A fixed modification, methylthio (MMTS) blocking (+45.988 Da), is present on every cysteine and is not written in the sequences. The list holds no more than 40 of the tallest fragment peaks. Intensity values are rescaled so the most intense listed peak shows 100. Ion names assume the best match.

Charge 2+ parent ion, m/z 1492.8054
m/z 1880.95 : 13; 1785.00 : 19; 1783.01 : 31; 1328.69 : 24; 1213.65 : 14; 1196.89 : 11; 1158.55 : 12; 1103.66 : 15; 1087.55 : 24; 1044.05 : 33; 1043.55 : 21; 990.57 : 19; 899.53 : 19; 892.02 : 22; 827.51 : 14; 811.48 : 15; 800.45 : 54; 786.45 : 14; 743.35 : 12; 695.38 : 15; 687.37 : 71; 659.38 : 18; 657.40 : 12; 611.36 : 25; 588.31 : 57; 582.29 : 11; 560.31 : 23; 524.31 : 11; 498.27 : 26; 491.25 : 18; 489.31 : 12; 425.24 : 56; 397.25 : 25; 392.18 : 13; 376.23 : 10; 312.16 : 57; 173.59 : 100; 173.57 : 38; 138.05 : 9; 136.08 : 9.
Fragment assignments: [(657.40, "y5"), (827.51, "y7"), (990.57, "y8"), (1103.66, "y9"), (1783.01, "y16"), (892.02, "y16(2+)"), (1043.55, "y19(2+)"), (524.31, "b5"), (800.45, "b7"), (899.53, "b8"), (786.45, "y14-NH3(2+)"), (312.16, "int. PVD"), (376.23, "int. IYV"), (392.18, "int. DIY"), (425.24, "int. PVDI"), (491.25, "int. VDIY"), (588.31, "int. PVDIY"), (687.37, "int. PVDIYV"), (136.08, "immonium Y"), (1044.05, "y19(2+)+i")]
Putative peptide: IVPVDIYVPGCPPTAEALLYGILQLQR (prob. 0.90)
Calculated mass: 2983.5915 Da; Precursor mass error: +1.6 ppm; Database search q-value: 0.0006; Protein's organism: Mus musculus; Residues the ladder does not order: I1-D5, I6-Y7, P9-C11, P12-L18, G21-I22, L23-R27

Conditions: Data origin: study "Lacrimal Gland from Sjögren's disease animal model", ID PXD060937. The analysed material came from Mus musculus. Sample conditions: material: lacrimal gland; strain: NOR/LtJ (NOD-derived); health: Sjögren's disease model (dry eye); time: 38 weeks of age; extract: urea lysate, S-Trap tryptic digest. Digestion of the proteins employed trypsin. Fragmentation by HCD; spectra measured on Orbitrap Fusion ETD.